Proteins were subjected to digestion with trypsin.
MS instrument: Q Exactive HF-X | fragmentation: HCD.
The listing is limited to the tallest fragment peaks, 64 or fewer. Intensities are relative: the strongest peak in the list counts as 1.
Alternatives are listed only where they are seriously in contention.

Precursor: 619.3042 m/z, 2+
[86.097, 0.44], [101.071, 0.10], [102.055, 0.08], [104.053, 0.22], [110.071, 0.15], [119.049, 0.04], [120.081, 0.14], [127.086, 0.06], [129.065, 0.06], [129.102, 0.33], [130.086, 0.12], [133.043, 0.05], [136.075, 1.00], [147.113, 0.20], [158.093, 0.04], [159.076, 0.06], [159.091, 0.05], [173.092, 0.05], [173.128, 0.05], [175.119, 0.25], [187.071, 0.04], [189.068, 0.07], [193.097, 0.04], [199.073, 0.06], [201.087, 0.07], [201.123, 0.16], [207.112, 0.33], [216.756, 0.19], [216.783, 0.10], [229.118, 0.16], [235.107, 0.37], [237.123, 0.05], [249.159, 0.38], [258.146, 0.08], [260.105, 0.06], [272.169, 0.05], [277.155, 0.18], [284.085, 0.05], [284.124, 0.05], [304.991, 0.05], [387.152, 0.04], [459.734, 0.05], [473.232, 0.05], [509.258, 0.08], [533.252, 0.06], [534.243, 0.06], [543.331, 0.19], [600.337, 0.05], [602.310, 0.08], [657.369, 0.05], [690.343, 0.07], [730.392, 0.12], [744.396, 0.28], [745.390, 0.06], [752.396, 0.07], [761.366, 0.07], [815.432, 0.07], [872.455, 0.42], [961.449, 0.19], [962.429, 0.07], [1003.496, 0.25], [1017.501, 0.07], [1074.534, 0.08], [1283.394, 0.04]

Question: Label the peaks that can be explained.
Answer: 175.119 is y_1+ | 657.369 is y_6+ | 744.396 is y_7+ | 815.432 is y_8+ | 872.455 is y_9+ | 1003.496 is y_10+ | 1074.534 is y_11+ | 235.107 is b_2+ | 158.093 is y_1-NH3+ | 207.112 is a_2+ | 101.071 is int(GA-CO) | 129.065 is int(GA) | 159.076 is int(AS) | 189.068 is int(MG) | 260.105 is int(AMG) | 86.097 is Imm-L/I | 104.053 is Imm-M | 136.075 is Imm-Y

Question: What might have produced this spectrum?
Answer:
1. YAMGASNPSALR, 99%

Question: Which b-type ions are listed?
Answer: b2.